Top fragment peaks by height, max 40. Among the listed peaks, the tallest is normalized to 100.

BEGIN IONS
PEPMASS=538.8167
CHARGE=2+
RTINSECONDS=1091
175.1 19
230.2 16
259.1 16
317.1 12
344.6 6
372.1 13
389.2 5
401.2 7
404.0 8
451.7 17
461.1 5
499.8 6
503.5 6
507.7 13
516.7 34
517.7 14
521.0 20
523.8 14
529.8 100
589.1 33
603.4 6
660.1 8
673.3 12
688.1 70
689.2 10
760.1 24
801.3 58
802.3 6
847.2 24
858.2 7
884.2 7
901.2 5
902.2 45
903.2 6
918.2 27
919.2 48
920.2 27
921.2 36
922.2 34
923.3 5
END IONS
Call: [TMT6plex]-SSGQVLTR
How sure: firm
Molecular formula: C42[13C]4H82N13[15N]O15; Precursor error: -0.0 ppm; Share of listed intensity explained: 53%; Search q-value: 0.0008; Source protein: SURP and G-patch domain-containing protein 2 (Sugp2, Q8CH09); Residues: 196-203
Peak assignments:
mz,ion
529.8,precursor-H2O++
688.1,b5
801.3,b6
902.2,b7
589.1,b4
760.1,y7
175.1,y1
259.1,y2-NH3
317.1,b1
673.3,y6
689.2,b5 13C
404.0,b2
884.2,b7-H2O
802.3,b6 13C
903.2,b7 13C
461.1,b3
389.2,y3

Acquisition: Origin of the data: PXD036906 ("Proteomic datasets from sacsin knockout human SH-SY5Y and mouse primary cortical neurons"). The sample was prepared from Mus musculus. The proteins underwent trypsin digestion. How were the ions fragmented? By CID. Low-resolution MS/MS; allow 0.5 m/z on fragment masses.